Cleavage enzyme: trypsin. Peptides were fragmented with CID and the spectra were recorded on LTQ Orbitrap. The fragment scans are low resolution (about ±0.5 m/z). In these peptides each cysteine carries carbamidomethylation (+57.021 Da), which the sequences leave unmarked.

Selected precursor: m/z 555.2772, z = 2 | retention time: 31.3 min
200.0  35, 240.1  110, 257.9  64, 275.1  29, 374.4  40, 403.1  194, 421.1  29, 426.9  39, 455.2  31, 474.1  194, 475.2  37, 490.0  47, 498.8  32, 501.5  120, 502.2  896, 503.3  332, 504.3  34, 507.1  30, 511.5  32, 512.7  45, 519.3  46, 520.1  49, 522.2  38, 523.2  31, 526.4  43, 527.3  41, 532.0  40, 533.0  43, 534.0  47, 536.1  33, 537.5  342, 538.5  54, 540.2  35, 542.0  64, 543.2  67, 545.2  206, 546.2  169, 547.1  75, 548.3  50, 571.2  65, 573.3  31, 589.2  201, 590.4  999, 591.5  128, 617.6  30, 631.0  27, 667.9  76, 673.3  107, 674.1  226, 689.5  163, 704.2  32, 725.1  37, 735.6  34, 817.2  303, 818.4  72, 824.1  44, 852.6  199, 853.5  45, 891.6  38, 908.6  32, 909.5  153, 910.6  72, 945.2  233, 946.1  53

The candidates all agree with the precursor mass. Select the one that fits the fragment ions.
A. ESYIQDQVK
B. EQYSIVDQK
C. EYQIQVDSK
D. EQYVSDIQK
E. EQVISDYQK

Answer: D
Matched ions (b and y): 2 for A, 6 for B, 4 for C, 9 for D and 4 for E.

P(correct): 0.98
Peak assignments:
240.1  b2-H2O
275.1  y2
403.1  b3-H2O
421.1  b3
502.2  b4-H2O
573.3  y5-NH3
589.2  b5-H2O
590.4  y5
591.5  y5 M+1
689.5  y6
852.6  y7
853.5  y7 M+1